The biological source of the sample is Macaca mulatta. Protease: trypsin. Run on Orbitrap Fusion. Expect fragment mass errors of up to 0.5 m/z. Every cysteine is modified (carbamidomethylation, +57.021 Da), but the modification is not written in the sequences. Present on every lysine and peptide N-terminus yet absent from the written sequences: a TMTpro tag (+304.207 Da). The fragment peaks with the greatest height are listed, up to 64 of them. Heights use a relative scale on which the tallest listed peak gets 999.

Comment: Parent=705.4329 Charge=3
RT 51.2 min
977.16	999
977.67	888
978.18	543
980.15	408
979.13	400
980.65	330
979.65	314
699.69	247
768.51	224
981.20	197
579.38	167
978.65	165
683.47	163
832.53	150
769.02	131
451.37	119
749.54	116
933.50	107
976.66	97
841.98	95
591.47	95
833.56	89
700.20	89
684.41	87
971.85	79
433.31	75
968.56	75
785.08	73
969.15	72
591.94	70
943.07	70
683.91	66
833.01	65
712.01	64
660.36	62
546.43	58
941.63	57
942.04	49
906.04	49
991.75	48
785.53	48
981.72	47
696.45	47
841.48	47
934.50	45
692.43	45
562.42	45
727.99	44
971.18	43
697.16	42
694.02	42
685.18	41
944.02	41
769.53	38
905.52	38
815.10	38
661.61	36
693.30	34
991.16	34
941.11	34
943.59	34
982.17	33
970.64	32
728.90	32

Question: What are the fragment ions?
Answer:
y1 +K	451.37
y2 +Q	579.38
y3 +I	692.43
y4 +G	749.54
y5++ +K	591.47
y8++ +SGE	727.99
y9++ +N	785.08
y10++ +L	841.98
b2 +QL	546.43
b3 +N	660.36
b6 +SGE	933.50
b7++ +K	683.47
b9++ +GI	768.51
b10++ or y10-H2O++	832.53
p-H2O+++	699.69
b6 M+1	934.50

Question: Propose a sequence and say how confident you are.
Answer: QLNSGEKGIQK
Est. probability: 0.99

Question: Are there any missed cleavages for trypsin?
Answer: Yes; the enzyme missed 1, after K7.

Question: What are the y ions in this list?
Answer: y1, y2, y3, y4, y5, y8, y9 and y10.